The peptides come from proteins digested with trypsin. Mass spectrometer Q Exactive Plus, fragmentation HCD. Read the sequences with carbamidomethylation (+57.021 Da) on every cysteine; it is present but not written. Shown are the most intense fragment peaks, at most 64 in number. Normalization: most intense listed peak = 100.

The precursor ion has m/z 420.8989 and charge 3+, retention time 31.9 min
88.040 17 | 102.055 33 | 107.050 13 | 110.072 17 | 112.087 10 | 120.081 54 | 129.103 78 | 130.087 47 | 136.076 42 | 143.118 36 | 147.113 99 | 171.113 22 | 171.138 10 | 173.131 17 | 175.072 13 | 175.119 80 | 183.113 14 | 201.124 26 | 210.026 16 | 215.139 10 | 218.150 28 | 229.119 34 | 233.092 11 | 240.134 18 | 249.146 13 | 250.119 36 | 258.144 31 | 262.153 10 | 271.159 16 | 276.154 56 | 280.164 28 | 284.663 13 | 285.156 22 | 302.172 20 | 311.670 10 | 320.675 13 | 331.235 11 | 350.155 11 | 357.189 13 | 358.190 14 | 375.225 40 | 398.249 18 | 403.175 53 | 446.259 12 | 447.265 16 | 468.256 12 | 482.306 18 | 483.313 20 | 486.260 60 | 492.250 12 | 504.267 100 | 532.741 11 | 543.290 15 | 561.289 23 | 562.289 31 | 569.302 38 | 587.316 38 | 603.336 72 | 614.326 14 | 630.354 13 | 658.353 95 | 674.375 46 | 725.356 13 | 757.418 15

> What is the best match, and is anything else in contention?
LRDTTAVEVEK (firm, 99%)

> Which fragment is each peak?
{"88.04": "D immonium", "102.06": "E immonium", "112.09": "R-17 immonium", "129.10": "y1-18", "130.09": "y1-17", "143.12": "int AV-28", "147.11": "y1", "171.11": "int AV", "201.12": "int VE-28", "229.12": "int VE", "258.14": "y2-18", "276.15": "y2", "285.16": "b5-18^2+", "302.17": "y5^2+", "320.68": "b6-18^2+", "375.23": "y3", "468.26": "b4-18", "486.26": "y4-18", "504.27": "y4", "569.30": "b5-18", "587.32": "b5", "603.34": "y5", "630.35": "a6", "658.35": "b6", "674.38": "y6", "757.42": "b7"}